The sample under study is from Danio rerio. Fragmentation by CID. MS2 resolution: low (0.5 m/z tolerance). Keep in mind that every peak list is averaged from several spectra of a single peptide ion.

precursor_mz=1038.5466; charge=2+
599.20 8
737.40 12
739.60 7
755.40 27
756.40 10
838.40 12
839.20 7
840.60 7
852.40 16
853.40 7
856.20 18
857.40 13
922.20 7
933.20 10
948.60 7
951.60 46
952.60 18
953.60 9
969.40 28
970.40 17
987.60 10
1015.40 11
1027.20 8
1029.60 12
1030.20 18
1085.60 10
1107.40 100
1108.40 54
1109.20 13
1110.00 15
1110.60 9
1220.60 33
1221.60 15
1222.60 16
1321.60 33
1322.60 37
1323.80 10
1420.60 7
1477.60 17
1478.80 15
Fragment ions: 1107.40 -> y9, 1220.60 -> y10 +L, 1321.60 -> y11 +T, 1420.60 -> y12 +V, 1477.60 -> y13 +G, 739.60 -> y13 2+, 599.20 -> b6, 755.40 -> b8 +GV, 856.20 -> b9 +T, 969.40 -> b10 +L, 737.40 -> b8-H2O, 838.40 -> b9-H2O, 1029.60 -> parent-H2O 2+, 756.40 -> b8 isotope, 970.40 -> b10 isotope, 1108.40 -> y9 isotope, 1221.60 -> y10 isotope
Call: AVSELVGVTLPYDTLDEVR (probable)